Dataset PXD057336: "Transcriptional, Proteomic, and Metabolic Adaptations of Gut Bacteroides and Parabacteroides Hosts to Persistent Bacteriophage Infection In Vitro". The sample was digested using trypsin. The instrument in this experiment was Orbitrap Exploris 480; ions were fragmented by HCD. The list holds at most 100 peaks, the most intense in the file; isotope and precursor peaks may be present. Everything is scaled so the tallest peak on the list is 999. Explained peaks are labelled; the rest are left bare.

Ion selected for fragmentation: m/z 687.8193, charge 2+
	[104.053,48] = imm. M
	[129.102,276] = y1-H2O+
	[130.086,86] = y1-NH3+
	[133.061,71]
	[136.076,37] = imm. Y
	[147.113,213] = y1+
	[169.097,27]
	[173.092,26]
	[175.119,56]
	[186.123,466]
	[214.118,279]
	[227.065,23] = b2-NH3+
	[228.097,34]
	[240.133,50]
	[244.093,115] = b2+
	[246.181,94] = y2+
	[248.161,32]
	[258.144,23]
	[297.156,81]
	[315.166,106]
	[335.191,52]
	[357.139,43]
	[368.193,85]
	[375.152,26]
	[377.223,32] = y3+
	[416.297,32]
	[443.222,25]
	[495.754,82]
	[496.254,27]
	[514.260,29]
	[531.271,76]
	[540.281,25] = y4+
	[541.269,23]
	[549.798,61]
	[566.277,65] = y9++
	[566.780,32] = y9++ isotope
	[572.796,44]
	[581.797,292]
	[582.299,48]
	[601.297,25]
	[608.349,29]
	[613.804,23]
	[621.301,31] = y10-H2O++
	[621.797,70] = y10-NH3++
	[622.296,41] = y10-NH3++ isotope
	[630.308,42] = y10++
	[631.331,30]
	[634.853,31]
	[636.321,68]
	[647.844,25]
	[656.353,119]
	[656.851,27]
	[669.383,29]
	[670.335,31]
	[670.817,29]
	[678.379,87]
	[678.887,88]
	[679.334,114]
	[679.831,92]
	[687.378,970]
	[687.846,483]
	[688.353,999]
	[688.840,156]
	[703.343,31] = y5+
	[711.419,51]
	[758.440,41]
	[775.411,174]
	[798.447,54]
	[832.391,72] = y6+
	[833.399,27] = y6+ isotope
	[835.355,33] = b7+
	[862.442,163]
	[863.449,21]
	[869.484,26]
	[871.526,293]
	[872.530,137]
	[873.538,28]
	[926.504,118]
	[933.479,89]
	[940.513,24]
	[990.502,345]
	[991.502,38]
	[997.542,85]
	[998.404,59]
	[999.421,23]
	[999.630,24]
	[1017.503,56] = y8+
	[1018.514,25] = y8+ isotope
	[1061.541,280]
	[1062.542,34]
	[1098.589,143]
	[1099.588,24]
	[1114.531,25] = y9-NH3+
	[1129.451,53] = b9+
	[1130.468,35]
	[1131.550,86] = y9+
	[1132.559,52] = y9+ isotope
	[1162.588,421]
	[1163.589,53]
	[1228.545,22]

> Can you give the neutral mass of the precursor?
That works out to 1373.624 Da: (m/z − 1.00728) × 2.

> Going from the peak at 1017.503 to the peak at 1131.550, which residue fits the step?
The gap equals 114.047 and corresponds to asparagine (N), which has a residue mass of 114.043.

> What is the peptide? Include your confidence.
DQNGKEYYMVK - 99%
Another precursor seems to contribute: NVTAGASPM[+15.9949]DIKR/2 at m/z 688.35, with y1+ 175.119, b2+ 214.118, b3+ 315.166, y3+ 416.297, b5+ 443.222, b6+ 514.260, b7+ 601.297, y6+ 775.411, y7+ 862.442, y8+ 933.479, y9+ 990.502, y10+ 1061.541, y11+ 1162.588